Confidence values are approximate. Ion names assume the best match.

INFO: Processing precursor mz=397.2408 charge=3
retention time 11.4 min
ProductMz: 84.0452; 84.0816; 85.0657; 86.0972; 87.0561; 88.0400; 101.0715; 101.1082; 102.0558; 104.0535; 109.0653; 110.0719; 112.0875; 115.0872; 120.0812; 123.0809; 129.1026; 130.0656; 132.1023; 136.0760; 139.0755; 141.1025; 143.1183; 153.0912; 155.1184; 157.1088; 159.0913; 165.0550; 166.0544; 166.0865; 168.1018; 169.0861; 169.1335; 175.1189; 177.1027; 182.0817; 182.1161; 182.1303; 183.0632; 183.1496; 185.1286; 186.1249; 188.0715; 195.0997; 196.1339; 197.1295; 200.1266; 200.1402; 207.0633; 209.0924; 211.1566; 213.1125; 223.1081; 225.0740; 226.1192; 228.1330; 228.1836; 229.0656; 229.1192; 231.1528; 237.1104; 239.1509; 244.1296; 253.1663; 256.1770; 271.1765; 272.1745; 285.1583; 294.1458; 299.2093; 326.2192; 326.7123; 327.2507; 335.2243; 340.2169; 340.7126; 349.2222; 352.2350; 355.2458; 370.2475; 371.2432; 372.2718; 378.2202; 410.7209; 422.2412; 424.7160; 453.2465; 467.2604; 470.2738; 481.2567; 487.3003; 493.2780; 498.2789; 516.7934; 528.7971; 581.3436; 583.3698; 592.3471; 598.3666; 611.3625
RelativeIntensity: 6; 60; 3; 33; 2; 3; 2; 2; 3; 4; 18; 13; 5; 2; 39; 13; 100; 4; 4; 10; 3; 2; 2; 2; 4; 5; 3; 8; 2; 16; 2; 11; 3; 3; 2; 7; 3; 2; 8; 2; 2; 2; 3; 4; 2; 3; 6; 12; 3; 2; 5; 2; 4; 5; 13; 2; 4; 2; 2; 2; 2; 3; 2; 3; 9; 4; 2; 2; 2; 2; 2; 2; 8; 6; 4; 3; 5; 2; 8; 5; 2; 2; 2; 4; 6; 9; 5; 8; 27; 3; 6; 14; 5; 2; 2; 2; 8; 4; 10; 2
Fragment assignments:
- 166.0865: y1 +F
- 223.1081: y2 +G
- 294.1458: y3 +A
- 422.2412: y4 +K
- 493.2780: y5 +A
- 592.3471: y6 +V
- 256.1770: b2 +RV
- 355.2458: b3 +V
- 470.2738: b4 +D
- 598.3666: b5 +K
- 349.2222: b6++ +V
- 239.1509: b2-NH3
- 453.2465: b4-NH3
- 581.3436: b5-NH3
- 340.2169: b6-H2O++
- 340.7126: b6-NH3++
- 228.1836: a2
- 327.2507: a3
- 271.1765: internal AKA
- 299.2093: internal KVA
- 370.2475: internal VAKA
- 84.0816: imm K-NH3
- 88.0400: imm D
- 101.1082: imm K
- 112.0875: imm R-NH3
- 120.0812: imm F
Best hit: RVVDKVAKAGF [very strong]
Theoretical neutral mass: 1188.6979 Da; Cleavages seen: 9 of 10; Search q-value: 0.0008; Order taken from the database: R1-V2

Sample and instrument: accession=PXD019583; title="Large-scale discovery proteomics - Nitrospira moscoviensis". The biological source of the sample is Nitrospira moscoviensis. Sample details: strain: M-1; genome: NZ_CP011801.1; material: cells; medium: NOB mineral salts medium with nitrite; setting: membrane bioreactor, steady state; extract: membrane protein fraction (DDM solubilised). Digestion protease: chymotrypsin. For these measurements the instrument was Q Exactive.